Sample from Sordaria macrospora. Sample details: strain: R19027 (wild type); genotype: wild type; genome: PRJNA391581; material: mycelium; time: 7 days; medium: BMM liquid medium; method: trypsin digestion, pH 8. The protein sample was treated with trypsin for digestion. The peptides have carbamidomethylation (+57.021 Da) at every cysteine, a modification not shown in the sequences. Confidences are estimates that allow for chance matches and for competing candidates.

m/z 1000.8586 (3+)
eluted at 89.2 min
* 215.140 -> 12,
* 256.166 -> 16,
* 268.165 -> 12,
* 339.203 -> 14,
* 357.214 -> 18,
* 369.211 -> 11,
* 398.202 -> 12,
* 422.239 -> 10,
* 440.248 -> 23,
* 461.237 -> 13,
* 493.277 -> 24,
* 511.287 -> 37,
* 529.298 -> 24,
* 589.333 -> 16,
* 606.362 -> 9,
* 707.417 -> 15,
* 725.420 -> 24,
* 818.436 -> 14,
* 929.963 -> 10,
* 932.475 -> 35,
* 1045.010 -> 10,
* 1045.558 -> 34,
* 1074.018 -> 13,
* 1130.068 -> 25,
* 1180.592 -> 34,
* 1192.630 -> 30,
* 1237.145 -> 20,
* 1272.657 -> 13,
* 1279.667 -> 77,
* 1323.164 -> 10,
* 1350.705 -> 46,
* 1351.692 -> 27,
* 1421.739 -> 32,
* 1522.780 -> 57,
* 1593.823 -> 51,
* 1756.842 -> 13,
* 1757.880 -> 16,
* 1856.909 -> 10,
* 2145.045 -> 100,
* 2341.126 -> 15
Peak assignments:
  215.140 int. LT
  256.166 b3
  339.203 b4-18
  357.214 b4
  440.248 b5-18
  461.237 y4
  511.287 b6-18
  529.298 b6
  589.333 y5
  725.420 b8-18
  818.436 y7
  932.475 y8
  1045.558 y9
  1192.630 y10
  1279.667 y11
  1350.705 y12
  1421.739 y13
  1522.780 y14
  1593.823 y15
  2145.045 y20
Sequence: AALTTALTLGTETYATAASFLNTQKENAK 99%
Theoretical neutral mass: 2999.5451 Da
Intensity explained: 69%
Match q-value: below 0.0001
Protein: CAP20 protein (SMACR_08248, A0A8S8ZSI2)
Species: Sordaria macrospora
Neutral mass: 2999.554 Da
Residues whose order the peaks leave open: A1-L3, T5-A6, L7-L9, G10-Y14, T23-Q24, E26-K29